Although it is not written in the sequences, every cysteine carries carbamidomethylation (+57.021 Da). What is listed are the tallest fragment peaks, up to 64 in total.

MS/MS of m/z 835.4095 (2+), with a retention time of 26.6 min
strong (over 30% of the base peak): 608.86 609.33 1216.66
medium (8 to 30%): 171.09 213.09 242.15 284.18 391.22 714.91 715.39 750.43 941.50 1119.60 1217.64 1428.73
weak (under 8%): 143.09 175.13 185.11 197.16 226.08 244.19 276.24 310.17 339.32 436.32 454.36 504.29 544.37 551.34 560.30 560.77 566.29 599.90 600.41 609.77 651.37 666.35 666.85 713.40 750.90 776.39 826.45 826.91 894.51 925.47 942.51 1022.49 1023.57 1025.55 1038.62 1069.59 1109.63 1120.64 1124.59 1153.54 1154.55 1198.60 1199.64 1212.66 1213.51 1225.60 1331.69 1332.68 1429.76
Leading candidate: GLAPDPPGANEFIDKE 0.99
Chemical formula: C74H112N18O26 | Calculated monoisotopic mass: 1668.7995 Da | Error: +3.0 ppm | Matched intensity: 66% | Bonds covered: 11 of 15 | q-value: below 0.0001 | Source protein: Elongation factor 2 (fusA, A9A4F5) | Protein's organism: Nitrosopumilus maritimus | Observed mass: 1668.804 Da
Labelled peaks: 143.09 [a(2)] | 171.09 [b(2)] | 242.15 [b(3)] | 276.24 [y(2)] | 391.22 [y(3)] | 436.32 [b(5)-H2O] | 454.36 [b(5)] | 504.29 [y(4)] | 551.34 [b(6)] | 560.30 [y(10)²⁺] | 599.90 [y(11)-H2O²⁺] | 608.86 [y(11)²⁺] | 651.37 [y(5)] | 666.35 [y(12)²⁺] | 714.91 [y(13)²⁺] | 750.43 [y(14)²⁺] | 826.45 [precursor-H2O²⁺] | 894.51 [y(7)] | 1022.49 [y(9)] | 1023.57 [y(9) 13C] | 1119.60 [y(10)] | 1120.64 [y(10) 13C] | 1198.60 [y(11)-H2O] | 1216.66 [y(11)] | 1217.64 [y(11) 13C] | 1331.69 [y(12)] | 1332.68 [y(12) 13C] | 1428.73 [y(13)] | 1429.76 [y(13) 13C]

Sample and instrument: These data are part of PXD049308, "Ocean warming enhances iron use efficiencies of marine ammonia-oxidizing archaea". Organism: Nitrosopumilus maritimus SCM1. Sample conditions: strain: SCM1; material: whole cells; medium: trace metal clean medium with 1 mM ammonia. Protease used: trypsin. Recorded on Orbitrap Fusion. Fragment m/z values are accurate only to about 0.5.